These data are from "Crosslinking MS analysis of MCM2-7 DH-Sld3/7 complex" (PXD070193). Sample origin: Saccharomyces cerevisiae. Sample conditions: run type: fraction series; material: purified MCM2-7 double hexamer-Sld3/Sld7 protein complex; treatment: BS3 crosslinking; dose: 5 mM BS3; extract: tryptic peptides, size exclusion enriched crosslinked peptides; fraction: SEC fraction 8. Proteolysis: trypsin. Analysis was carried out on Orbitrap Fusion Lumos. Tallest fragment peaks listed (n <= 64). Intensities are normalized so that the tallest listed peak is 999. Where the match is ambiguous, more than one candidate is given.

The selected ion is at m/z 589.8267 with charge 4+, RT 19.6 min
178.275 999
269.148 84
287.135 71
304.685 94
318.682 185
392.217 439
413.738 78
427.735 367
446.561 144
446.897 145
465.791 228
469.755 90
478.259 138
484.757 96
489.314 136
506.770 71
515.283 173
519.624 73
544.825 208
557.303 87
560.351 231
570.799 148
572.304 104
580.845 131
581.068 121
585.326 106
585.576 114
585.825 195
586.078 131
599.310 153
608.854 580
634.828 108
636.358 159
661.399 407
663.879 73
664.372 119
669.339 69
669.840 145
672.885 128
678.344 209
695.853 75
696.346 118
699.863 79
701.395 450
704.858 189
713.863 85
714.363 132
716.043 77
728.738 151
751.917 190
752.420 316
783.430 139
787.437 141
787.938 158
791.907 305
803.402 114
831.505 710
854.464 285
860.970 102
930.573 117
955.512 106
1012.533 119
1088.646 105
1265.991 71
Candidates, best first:
  TAHRAVFATGQGASAVGLTASVRK 0.99
PTMs: none
Molecular formula: C101H170N34O31
Mass error: +0.2 ppm
Intensity explained: 74%
Cleavages seen: 18 of 23
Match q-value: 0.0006
Protein: DNA replication licensing factor MCM2 (MCM2, P29469)
Location: 559-582
Protein's organism: Saccharomyces cerevisiae
Fragment annotation: y8 (831.51), y13²⁺ (608.85), y15²⁺ (701.40), b7²⁺ (392.22), y6 (661.40), b8²⁺ (427.74), y23³⁺ (752.42), b17²⁺ (791.91), b8 (854.46), y5 (560.35), y9²⁺ (465.79), b14²⁺ (678.34), y11²⁺ (544.83), precursor-NH3⁴⁺ M+1 (585.83), y16²⁺ (751.92), b15-H2O²⁺ (704.86), b6²⁺ (318.68), b6 (636.36), y17²⁺ M+1 (787.94), b12²⁺ (599.31), y22³⁺ (728.74), b11²⁺ (570.80), y17²⁺ (787.44), b7 (783.43), b9²⁺ (478.26), y4 (489.31), b15²⁺ M+1 (714.36), precursor-NH3⁴⁺ M+2 (586.08), y14²⁺ (672.89), y14-NH3²⁺ (664.37), b10 (1012.53), y9 (930.57), precursor-NH3⁴⁺ (585.58), b13²⁺ (634.83), precursor-H2O⁴⁺ (585.33), b9 (955.51), y11 (1088.65), y18²⁺ (860.97), b15²⁺ (713.86), b5²⁺ (269.15), y14-H2O²⁺ (663.88), int. TGQ (287.14), b10²⁺ (506.77), b14-H2O²⁺ (669.34)